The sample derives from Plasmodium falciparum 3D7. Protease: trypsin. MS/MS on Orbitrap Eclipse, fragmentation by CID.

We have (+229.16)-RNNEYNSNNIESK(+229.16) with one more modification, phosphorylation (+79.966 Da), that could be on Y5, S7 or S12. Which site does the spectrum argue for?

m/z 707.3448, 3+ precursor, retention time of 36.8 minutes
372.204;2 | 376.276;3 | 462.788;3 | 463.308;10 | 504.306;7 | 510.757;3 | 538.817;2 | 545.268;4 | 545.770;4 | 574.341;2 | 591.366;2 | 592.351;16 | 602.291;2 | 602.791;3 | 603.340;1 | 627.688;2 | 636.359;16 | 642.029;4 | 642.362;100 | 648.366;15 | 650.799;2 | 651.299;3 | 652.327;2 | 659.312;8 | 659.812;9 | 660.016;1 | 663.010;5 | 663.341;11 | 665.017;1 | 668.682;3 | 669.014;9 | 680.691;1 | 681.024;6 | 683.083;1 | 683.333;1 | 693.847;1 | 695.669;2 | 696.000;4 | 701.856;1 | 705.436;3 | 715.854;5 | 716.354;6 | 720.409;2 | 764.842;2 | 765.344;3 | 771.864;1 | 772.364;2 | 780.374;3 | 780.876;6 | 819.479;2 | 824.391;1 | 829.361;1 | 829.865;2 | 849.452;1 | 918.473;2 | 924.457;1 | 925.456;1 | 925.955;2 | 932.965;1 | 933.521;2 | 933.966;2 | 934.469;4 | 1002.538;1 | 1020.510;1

Answer: S7 ((+229.16)-RNNEYNS(+79.97)NNIESK(+229.16)). S7 accounts for b6++ at 510.757 and b6+ at 1020.510, which Y5 cannot do. y2+ at 463.308, y3+ at 592.351 and y4+ at 705.436: consistent with S7, not with S12.

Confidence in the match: 0.99
Interpreted peaks:
- b4++, 372.20
- y1+, 376.28
- y2+, 463.31
- b6++, 510.76
- b7-H3PO4++, 545.27
- b7-H3PO4++ isotope, 545.77
- y3-H2O+, 574.34
- y3+, 592.35
- b8-H3PO4++, 602.29
- b8-H3PO4++ isotope, 602.79
- b9-H3PO4++, 659.31
- b9-H3PO4++ isotope, 659.81
- y4+, 705.44
- b10-H3PO4++, 715.85
- b10-H3PO4++ isotope, 716.35
- b10++, 764.84
- b10++ isotope, 765.34
- b11-H3PO4++, 780.37
- b11-H3PO4++ isotope, 780.88
- y5+, 819.48
- b11++, 829.36
- b11++ isotope, 829.87
- y6+, 933.52
- y7-H3PO4+, 1002.54
- b6+, 1020.51